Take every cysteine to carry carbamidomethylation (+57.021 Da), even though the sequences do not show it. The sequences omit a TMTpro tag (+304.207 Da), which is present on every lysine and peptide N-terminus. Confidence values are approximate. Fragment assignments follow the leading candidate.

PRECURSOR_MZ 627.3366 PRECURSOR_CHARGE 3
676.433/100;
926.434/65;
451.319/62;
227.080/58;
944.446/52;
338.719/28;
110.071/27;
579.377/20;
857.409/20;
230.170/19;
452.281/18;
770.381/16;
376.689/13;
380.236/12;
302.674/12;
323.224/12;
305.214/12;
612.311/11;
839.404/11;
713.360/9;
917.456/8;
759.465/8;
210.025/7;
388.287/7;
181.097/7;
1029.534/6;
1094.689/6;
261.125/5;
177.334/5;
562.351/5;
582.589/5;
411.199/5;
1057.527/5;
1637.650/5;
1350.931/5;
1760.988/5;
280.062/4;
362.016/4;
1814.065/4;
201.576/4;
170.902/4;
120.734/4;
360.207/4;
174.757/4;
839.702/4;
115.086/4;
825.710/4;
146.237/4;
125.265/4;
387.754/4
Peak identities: internal IM[Oxidation] 261.13 | intact tag 305.21 | y3++ 338.72 | y1 451.32 | b1 452.28 | y2-NH3 562.35 | y2 579.38 | b2 612.31 | y3 676.43 | b3 713.36 | y4-CH4SO 759.47 | b4 770.38 | b5-H2O 839.40 | b5 857.41 | b6-H2O 926.43 | b6 944.45 | a7 1029.53 | b7 1057.53
Top candidate: FCTGSSIM[Oxidation]PQK (99%)
Modifications: oxidation on M8 | Theoretical neutral mass: 1878.9829 Da | Stretches of unproven order: none

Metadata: The proteins underwent trypsin digestion. The experiment used Orbitrap Exploris 480 as its mass spectrometer. Fragment m/z values are singly charged equivalents where a charge could be assigned, and as recorded otherwise.